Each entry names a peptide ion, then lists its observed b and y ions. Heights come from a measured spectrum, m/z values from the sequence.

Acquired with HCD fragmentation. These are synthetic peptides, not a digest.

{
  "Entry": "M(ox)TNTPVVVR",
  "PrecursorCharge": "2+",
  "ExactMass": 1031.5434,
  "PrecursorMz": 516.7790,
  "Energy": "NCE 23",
  "peaks": [[175.119, 0.120, "y1"], [249.090, 0.503, "b2"], [274.187, 0.137, "y2"], [285.192, 0.075, "y5++"], [335.716, 0.018, "y6++"], [363.133, 0.092, "b3"], [373.256, 0.099, "y3"], [392.737, 0.010, "y7++"], [464.181, 0.332, "b4"], [472.324, 0.025, "y4"], [569.377, 1.000, "y5"], [660.302, 0.023, "b6"], [670.425, 0.375, "y6"], [759.371, 0.047, "b7"], [784.468, 0.648, "y7"], [858.439, 0.039, "b8"], [885.515, 0.163, "y8"]]
}

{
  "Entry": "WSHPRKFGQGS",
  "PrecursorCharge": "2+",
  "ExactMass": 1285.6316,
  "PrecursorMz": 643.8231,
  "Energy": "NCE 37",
  "peaks": [[106.050, 0.054, "y1"], [411.178, 0.200, "b3"], [498.762, 0.145, "b8++"], [507.267, 0.281, "y9++"], [550.783, 0.120, "y10++"], [876.469, 1.000, "y8"], [1013.528, 0.143, "y9"], [1100.560, 0.116, "y10"]]
}

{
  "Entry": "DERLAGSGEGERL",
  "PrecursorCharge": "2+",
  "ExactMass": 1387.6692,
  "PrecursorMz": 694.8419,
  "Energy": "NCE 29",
  "peaks": [[132.102, 0.005, "y1"], [245.077, 0.020, "b2"], [288.203, 0.038, "y2"], [401.178, 0.035, "b3"], [474.267, 0.062, "y4"], [514.262, 0.010, "b4"], [572.807, 0.104, "y11++"], [585.299, 0.021, "b5"], [629.295, 0.045, "b12++"], [637.328, 1.000, "y12++"], [642.321, 0.012, "b6"], [660.331, 0.017, "y6"], [729.353, 0.011, "b7"], [747.363, 0.009, "y7"], [786.374, 0.007, "b8"], [804.385, 0.046, "y8"], [875.422, 0.053, "y9"], [915.417, 0.049, "b9"], [972.438, 0.009, "b10"], [988.506, 0.037, "y10"], [1101.481, 0.027, "b11"]]
}

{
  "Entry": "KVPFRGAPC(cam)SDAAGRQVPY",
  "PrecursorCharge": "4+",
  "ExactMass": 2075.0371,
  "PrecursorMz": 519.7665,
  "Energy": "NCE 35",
  "peaks": [[182.081, 0.171, "y1"], [228.171, 0.149, "b2"], [279.134, 1.000, "y2"], [285.173, 0.011, "b8+++"], [338.517, 0.004, "b9+++"], [360.195, 0.006, "y6++"], [378.202, 0.014, "y3"], [378.729, 0.071, "b7++"], [427.256, 0.021, "b8++"], [507.271, 0.051, "b9++"], [524.268, 0.025, "b15+++"], [550.787, 0.017, "b10++"], [566.955, 0.121, "b16+++"], [599.977, 0.050, "b17+++"], [608.301, 0.089, "b11++"], [643.819, 0.032, "b12++"], [679.338, 0.006, "b13++"], [719.383, 0.109, "y6"], [756.452, 0.019, "b7"], [790.421, 0.089, "y7"], [849.928, 0.049, "b16++"], [861.458, 0.037, "y8"], [899.462, 0.007, "b17++"], [976.485, 0.008, "y9"]]
}

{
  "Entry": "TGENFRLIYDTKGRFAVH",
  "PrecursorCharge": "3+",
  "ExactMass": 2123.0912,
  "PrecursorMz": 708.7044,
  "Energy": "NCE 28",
  "peaks": [[156.077, 1.000, "y1"], [159.076, 0.050, "b2"], [255.145, 0.061, "y2"], [407.738, 0.042, "y7++"], [409.711, 0.021, "b7++"], [458.262, 0.482, "y8++"], [515.775, 0.037, "y9++"], [597.307, 0.059, "y10++"], [686.373, 0.133, "y6"], [705.331, 0.048, "b6"], [915.516, 0.049, "y8"], [918.997, 0.049, "y15++"], [931.500, 0.055, "b8"], [935.484, 0.155, "b16++"], [983.518, 0.048, "y16++"], [985.018, 0.631, "b17++"], [1012.029, 0.054, "y17++"], [1030.543, 0.045, "y9"], [1094.563, 0.045, "b9"], [1193.606, 0.043, "y10"], [1209.590, 0.246, "b10"]]
}

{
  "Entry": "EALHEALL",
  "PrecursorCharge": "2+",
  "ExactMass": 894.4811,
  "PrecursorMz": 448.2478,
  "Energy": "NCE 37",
  "peaks": [[132.102, 1.000, "y1"], [201.087, 0.091, "b2"], [245.186, 0.092, "y2"], [290.640, 0.013, "b5++"], [314.171, 0.022, "b3"], [451.230, 0.546, "b4"], [580.273, 0.581, "b5"], [582.325, 0.022, "y5"], [651.310, 0.432, "b6"]]
}